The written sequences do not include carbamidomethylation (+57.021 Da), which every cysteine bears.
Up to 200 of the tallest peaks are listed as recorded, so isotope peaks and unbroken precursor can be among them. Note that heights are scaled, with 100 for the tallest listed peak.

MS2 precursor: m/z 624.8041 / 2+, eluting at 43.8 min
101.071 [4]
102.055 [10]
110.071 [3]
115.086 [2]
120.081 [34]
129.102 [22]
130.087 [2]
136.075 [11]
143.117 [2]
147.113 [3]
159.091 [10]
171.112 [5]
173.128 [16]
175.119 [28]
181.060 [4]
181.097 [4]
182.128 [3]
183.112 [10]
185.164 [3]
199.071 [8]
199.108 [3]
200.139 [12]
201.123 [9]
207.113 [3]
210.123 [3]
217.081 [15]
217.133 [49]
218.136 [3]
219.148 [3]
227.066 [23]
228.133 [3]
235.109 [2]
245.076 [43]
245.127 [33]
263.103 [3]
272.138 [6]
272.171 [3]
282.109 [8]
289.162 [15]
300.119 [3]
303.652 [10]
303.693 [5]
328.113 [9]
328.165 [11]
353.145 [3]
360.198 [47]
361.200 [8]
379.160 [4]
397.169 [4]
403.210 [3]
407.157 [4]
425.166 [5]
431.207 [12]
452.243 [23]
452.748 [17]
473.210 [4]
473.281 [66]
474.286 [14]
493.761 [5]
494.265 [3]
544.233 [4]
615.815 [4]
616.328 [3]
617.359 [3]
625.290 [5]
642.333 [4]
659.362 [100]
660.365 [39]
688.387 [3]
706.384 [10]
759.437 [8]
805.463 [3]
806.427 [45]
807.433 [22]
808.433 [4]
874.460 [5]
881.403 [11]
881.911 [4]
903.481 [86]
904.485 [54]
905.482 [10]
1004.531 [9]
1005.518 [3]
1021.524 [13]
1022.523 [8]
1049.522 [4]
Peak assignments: 102.055 (a1); 120.081 (imm(F)); 159.091 (imm(W)); 171.112 (int. TP-CO); 175.119 (y1); 181.097 (int. TP-H2O); 199.108 (int. TP); 217.081 (a2); 217.133 (int. PF-CO); 218.136 (int. PF-CO+i); 227.066 (b2-H2O); 245.076 (b2); 245.127 (int. PF); 272.138 (y2-NH3); 289.162 (y2); 328.113 (b3-H2O); 360.198 (y3); 361.200 (y3+i); 425.166 (b4-H2O); 431.207 (int. PFW); 452.243 (y7(2+)); 452.748 (y7(2+)+i); 473.281 (y4); 474.286 (y4+i); 493.761 (y8-H2O(2+)); 494.265 (y8-H2O(2+)+i); 642.333 (y5-NH3); 659.362 (y5); 660.365 (y5+i); 806.427 (y6); 807.433 (y6+i); 808.433 (y6+2i); 903.481 (y7); 904.485 (y7+i); 905.482 (y7+2i); 1004.531 (y8)
Best candidate: EDTPFWLANR
Estimated confidence: 99%
Elemental formula: C57H81N15O17
Mass error: +0.1 ppm
Bonds covered: 8 of 9
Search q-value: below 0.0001
Neutral mass: 1247.594 Da

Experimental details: Source organism: Burkholderia sp. H5.7(2011). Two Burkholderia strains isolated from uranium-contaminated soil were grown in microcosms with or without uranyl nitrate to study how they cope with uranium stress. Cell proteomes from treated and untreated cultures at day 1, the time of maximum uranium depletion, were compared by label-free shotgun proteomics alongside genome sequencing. Sample details: strain: SRS-46; genome: SAMN08567954; material: cells; treatment: untreated (no uranium); dose: 0 µM uranium; time: 1 day; medium: 4 M medium with 0.04% yeast extract. The proteins underwent trypsin digestion. Instrument | Q Exactive.